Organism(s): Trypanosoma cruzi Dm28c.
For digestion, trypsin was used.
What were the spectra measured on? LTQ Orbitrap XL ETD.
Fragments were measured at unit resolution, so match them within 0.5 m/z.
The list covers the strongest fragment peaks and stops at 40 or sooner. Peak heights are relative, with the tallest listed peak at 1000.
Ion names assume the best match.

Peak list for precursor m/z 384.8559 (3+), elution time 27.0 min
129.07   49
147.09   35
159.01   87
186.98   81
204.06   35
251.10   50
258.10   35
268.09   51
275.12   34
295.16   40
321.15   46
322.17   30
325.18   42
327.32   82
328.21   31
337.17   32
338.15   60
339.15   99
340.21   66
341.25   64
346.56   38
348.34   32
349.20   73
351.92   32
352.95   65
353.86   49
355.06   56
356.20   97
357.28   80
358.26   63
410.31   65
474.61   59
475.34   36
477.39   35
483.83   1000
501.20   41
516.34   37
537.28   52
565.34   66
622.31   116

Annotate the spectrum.
y1 (147.09), y2 (275.12), y7++ (410.31), y8++ (483.83), b2 (186.98), y3-H2O (356.20), a2 (159.01)

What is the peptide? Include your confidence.
DAFKDDSVQK
Assignment confidence: very likely
Close rivals: none found

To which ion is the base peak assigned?
The peak at m/z 483.83 belongs to y8++, i.e. the last 8 residues (FKDDSVQK), charge 2+.

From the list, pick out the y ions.
y1, y2, y7 and y8.

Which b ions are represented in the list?
b2.

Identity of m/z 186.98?
Peak m/z 186.98 -> b2: the first 2 residues (DA), charge 1+.